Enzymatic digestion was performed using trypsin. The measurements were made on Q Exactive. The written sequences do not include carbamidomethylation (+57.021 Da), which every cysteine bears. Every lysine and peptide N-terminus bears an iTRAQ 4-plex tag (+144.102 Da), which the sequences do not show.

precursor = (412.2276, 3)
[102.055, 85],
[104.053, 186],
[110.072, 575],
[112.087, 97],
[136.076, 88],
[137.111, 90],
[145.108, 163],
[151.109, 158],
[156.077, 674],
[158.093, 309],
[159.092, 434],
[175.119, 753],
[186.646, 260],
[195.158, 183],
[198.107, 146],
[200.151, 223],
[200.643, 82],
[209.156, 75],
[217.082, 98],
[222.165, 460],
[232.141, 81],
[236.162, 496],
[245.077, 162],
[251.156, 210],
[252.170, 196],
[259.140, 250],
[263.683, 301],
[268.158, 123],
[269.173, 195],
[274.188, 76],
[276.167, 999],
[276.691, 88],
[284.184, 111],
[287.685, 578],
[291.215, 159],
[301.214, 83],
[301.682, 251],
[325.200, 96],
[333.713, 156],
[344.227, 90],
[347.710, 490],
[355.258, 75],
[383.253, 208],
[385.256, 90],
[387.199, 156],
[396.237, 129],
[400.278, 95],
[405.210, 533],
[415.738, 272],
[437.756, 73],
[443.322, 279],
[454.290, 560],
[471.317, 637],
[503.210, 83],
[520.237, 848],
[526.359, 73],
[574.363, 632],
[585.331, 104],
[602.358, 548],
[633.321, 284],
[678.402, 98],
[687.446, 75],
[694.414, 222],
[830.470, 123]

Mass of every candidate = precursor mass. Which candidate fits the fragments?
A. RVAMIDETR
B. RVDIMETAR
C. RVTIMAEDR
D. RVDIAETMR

Which one? A, RVAMIDETR. Looking at matched b and y ions, we get 15 for A, 5 for B, 5 for C and 5 for D.

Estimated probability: 99%
Peak assignments:
| m/z | ion |
|---|---|
| 175.12 | y1 |
| 276.17 | y2 |
| 405.21 | y3 |
| 520.24 | y4 |
| 633.32 | y5 |
| 301.21 | b1 |
| 151.11 | b1(2+) |
| 400.28 | b2 |
| 200.64 | b2(2+) |
| 471.32 | b3 |
| 236.16 | b3(2+) |
| 602.36 | b4 |
| 301.68 | b4(2+) |
| 830.47 | b6 |
| 415.74 | b6(2+) |
| 158.09 | y1-NH3 |
| 259.14 | y2-NH3 |
| 387.20 | y3-H2O |
| 503.21 | y4-NH3 |
| 383.25 | b2-NH3 |
| 454.29 | b3-NH3 |
| 585.33 | b4-NH3 |
| 443.32 | a3 |
| 574.36 | a4 |
| 217.08 | int(DE-CO) |
| 245.08 | int(DE) |
| 102.06 | immonium E |
| 104.05 | immonium M |
| 112.09 | immonium R-NH3 |
| 145.11 | whole tag |